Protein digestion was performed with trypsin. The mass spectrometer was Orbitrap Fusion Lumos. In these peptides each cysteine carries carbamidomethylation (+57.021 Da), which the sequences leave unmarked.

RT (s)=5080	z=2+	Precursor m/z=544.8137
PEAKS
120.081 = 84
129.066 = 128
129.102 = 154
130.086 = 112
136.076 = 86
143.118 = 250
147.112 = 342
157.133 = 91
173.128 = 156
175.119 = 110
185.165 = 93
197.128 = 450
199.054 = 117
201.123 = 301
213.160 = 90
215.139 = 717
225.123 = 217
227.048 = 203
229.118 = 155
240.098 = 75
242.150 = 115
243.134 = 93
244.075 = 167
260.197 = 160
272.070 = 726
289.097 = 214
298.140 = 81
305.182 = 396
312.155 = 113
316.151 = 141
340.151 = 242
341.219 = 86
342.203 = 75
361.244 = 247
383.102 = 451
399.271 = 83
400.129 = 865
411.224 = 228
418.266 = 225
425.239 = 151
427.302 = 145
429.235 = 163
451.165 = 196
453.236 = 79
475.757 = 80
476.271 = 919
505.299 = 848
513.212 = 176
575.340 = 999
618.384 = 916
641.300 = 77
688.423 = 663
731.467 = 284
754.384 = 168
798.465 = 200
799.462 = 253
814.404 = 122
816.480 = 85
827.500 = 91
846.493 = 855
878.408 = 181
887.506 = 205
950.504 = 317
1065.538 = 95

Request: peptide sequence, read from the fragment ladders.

Converting the precursor at m/z 544.8137 (2+) to neutral mass gives 1087.613 Da.

Starting from water plus a proton (19.018), the y series reads from the C-terminus:
y1 147.112: +128.094 = K
y3 305.182: +158.070 = possibly A + S, or G + T (order not shown)
y4 418.266: +113.084 = L/I
y5 505.299: +87.033 = S
y6 618.384: +113.085 = L/I
y7 731.467: +113.083 = L/I
y8 846.493: +115.026 = D
From the last y ion to the whole peptide (MH+): 242.13 = possibly E + L/I, or K + N (order not shown)

What the steps support is {242.13}DLLSL{158.070}K; they leave the rest open. Mass does not tell L from I, so L stands for either.

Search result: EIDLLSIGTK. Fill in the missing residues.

- EI: calculated 242.127, observed 242.13
- GT: calculated 158.069, observed 158.070
Peptide mass: 1087.612 Da (calculated).

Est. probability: 99%
Ions assigned: 618.384 y6; 846.493 y8; 505.299 y5; 215.139 a2; 305.182 y3; 147.112 y1; 731.467 y7; 340.151 b3-H2O; 418.266 y4; 225.123 b2-H2O; 429.235 int. DLLS; 129.102 y1-H2O; 130.086 y1-NH3; 243.134 b2; 453.236 b4-H2O; 342.203 int. IDL